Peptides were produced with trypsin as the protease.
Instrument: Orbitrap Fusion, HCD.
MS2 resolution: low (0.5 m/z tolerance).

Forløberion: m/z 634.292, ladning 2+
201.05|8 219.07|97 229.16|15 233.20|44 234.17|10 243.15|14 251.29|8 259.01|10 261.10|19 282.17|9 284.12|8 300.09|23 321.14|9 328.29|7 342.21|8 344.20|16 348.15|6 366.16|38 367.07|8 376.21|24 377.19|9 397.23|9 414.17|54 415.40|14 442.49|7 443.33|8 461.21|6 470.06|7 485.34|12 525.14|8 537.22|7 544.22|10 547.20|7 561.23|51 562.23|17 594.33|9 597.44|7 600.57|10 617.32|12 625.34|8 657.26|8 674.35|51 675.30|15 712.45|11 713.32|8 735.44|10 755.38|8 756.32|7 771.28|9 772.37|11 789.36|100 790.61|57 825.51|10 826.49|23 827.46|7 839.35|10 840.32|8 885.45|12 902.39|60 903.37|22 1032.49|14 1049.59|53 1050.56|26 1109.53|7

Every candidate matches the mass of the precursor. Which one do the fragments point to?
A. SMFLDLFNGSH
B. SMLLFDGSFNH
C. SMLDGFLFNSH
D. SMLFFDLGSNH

SMFLDLFNGSH, listed as A.

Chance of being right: 99%
Fragment annotation: 201.05 b2-H2O; 219.07 b2; 243.15 y2; 282.17 y3-H2O; 300.09 y3; 348.15 b3-H2O; 366.16 b3; 367.07 b3 M+1; 397.23 y4-NH3; 414.17 y4; 461.21 b4-H2O; 525.14 y9++; 544.22 y5-NH3; 561.23 y5; 562.23 y5 M+1; 594.33 b5; 625.34 precursor-H2O++; 657.26 y6-NH3; 674.35 y6; 675.30 y6 M+1; 772.37 y7-NH3; 789.36 y7; 885.45 y8-NH3; 902.39 y8; 903.37 y8 M+1; 1032.49 y9-NH3; 1049.59 y9; 1050.56 y9 M+1